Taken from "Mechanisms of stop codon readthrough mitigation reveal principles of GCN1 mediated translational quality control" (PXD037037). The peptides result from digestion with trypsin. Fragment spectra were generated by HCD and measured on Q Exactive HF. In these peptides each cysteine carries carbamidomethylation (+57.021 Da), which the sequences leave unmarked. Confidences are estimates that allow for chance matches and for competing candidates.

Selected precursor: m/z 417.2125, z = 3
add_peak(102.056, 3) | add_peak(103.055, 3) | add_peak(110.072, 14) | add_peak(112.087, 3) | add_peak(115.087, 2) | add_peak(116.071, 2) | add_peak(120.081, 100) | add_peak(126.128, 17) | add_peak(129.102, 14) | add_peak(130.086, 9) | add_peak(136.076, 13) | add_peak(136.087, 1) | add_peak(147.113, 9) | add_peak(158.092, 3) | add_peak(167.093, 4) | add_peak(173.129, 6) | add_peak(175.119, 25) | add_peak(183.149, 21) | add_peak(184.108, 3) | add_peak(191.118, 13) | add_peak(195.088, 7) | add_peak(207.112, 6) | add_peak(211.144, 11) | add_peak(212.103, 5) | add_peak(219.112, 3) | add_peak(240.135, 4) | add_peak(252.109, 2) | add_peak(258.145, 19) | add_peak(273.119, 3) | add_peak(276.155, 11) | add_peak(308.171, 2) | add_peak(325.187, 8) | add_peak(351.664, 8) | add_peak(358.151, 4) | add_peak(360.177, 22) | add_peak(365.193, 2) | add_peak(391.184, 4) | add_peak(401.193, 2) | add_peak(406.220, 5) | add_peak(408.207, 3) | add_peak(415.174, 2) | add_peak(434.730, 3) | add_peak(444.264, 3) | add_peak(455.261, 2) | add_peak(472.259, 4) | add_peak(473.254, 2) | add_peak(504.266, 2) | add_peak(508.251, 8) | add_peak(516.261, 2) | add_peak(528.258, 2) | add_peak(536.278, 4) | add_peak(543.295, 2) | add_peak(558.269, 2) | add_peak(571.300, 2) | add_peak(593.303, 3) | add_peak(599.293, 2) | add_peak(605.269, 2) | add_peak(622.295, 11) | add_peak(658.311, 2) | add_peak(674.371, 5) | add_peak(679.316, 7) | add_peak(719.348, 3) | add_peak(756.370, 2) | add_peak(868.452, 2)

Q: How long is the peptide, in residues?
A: Its length is 11 residues.

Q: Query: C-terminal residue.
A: K = lysine.

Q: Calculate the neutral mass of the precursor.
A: That works out to 1248.616 Da: (m/z − 1.00728) × 3.

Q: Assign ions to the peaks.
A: 102.056 = immonium E; 110.072 = immonium H; 120.081 = immonium F; 129.102 = y1-H2O; 130.086 = y1-NH3; 136.076 = immonium Y; 147.113 = y1; 167.093 = internal-GH-CO; 191.118 = a2; 195.088 = internal-GH; 219.112 = b2; 252.109 = internal-GHG; 258.145 = y2-H2O; 276.155 = y2; 308.171 = internal-HGL; 358.151 = internal-YGH; 365.193 = internal-GHGL; 391.184 = y3; 406.220 = y7^2; 415.174 = internal-YGHG; 434.730 = y8^2; 504.266 = y4; 516.261 = y9^2; 674.371 = y6; 868.452 = y8

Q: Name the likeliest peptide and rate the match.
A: FAYGHGLIDEK (99%)

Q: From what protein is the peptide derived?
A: Serine carboxypeptidase ctsa-1.1 (ctsa-1.1, P52717, Caenorhabditis elegans), residues 208 to 218.

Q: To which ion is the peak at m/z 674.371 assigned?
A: m/z 674.371 is due to y6, that is, the last 6 residues (GLIDEK), charge 1+.

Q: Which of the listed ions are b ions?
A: b2.

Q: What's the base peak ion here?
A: Ion immonium F is the peak at m/z 120.081: the immonium ion of phenylalanine.